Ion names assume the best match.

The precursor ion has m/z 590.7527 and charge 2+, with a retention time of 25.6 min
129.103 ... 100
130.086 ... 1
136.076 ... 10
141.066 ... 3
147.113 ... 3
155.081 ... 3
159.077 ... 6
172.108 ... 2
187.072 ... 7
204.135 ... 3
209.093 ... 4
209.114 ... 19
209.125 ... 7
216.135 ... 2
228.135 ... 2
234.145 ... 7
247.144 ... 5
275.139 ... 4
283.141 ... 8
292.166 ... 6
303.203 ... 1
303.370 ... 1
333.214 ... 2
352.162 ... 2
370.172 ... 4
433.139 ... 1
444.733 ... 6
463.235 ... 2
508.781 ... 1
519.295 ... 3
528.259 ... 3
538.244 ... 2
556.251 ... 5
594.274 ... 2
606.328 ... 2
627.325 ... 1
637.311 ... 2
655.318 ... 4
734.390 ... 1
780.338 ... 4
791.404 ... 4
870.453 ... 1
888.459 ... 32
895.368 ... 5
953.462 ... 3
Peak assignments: 129.10 [y1-18], 130.09 [y1-17], 147.11 [y1], 159.08 [a2], 187.07 [b2], 204.14 [y2], 303.20 [y3], 463.24 [y4], 594.27 [y5], 780.34 [y7], 895.37 [y8]
Shortlist:
  GEVDGEMC[+57.0215]VGK (confidence 90%)
PTMs: carbamidomethylation on C8
Molecular formula: C46H77N13O19S2
Precursor mass error: +0.7 ppm
Intensity explained: 45%
Bonds covered: 8 of 10
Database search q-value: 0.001
Precursor neutral mass: 1179.491 Da
Order taken from the database: G1-E2, G5-E6

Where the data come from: The sample was prepared from Macrostomum lignano. The sample: strain: DV1; material: tail tissue; extract: deglycosylated. The proteins were cleaved with trypsin. The peptide ions were fragmented by HCD; the mass spectrometer was Q Exactive.